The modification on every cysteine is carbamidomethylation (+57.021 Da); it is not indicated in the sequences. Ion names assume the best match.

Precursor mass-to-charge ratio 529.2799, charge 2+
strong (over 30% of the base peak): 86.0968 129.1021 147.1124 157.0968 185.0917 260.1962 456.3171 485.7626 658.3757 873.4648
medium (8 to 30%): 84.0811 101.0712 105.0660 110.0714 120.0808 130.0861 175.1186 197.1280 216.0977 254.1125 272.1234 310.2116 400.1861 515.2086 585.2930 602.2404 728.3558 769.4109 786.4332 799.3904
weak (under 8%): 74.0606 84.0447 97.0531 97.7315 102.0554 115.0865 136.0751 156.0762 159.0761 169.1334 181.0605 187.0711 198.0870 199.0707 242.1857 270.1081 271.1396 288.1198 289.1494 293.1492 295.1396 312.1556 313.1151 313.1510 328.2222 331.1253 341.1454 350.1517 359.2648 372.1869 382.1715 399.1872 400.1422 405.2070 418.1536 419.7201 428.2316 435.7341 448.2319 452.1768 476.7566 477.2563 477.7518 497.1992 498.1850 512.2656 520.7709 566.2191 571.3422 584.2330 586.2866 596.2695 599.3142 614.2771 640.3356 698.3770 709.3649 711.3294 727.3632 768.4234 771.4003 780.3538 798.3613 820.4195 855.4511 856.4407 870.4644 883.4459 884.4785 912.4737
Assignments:
147.1124 → y1
260.1962 → y2
359.2648 → y3
456.3171 → y4
571.3422 → y5
658.3757 → y6
786.4332 → y7
873.4648 → y8
485.7626 → y9(2+)
185.0917 → b2
272.1234 → b3
400.1861 → b4
602.2404 → b6
798.3613 → b8
129.1021 → y1-H2O
130.0861 → y1-NH3
242.1857 → y2-H2O
768.4234 → y7-H2O
769.4109 → y7-NH3
855.4511 → y8-H2O
856.4407 → y8-NH3
428.2316 → y8-H2O(2+)
476.7566 → y9-H2O(2+)
254.1125 → b3-H2O
382.1715 → b4-H2O
584.2330 → b6-H2O
780.3538 → b8-H2O
157.0968 → a2
372.1869 → a4
520.7709 → precursor-NH3(2+)
169.1334 → int. PV-CO
197.1280 → int. PV
198.0870 → int. SQ-H2O
216.0977 → int. SQ
295.1396 → int. PSQ-H2O
310.2116 → int. PVL
312.1556 → int. DPV
313.1151 → int. QSD-H2O
313.1510 → int. PSQ
331.1253 → int. QSD
399.1872 → int. SDPV
418.1536 → int. SQSD
515.2086 → int. PSQSD
84.0447 → imm. Q-NH3
84.0811 → imm. K-NH3
86.0968 → imm. L/I
101.0712 → imm. Q
477.2563 → y9-H2O(2+) iso1
Matches: {"SPSQSDPVLK": "confident"}
Modified residues: none
Molecular formula: C45H76N12O17
Theoretical neutral mass: 1056.5451 Da
Error: +0.1 ppm
Taxon: Mus musculus
Observed mass: 1056.545 Da
Probable second peptide in the scan: GETALHMAAR, charge 2, m/z 528.77; its peaks: y1 175.1186, b2 187.0711, b3 288.1198, y4 448.2319, y5 585.2930, y6 698.3770, y8 870.4644

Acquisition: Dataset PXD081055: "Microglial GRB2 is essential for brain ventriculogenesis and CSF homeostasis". Derived from Mus musculus. The study asks how loss of the adaptor protein GRB2 in microglia affects brain development and cerebrospinal fluid homeostasis. Whole brains from control (Grb2 fl/fl) mice and hydrocephalic mice with microglia-specific Grb2 deletion (Cx3cr1-Cre Grb2 fl/fl) were compared by label-free proteomics. Experimental condition: material: whole brain; genotype: wild type (Grb2 fl/fl control). Digestion: trypsin. Instrument: Q Exactive Plus (fragmentation by HCD).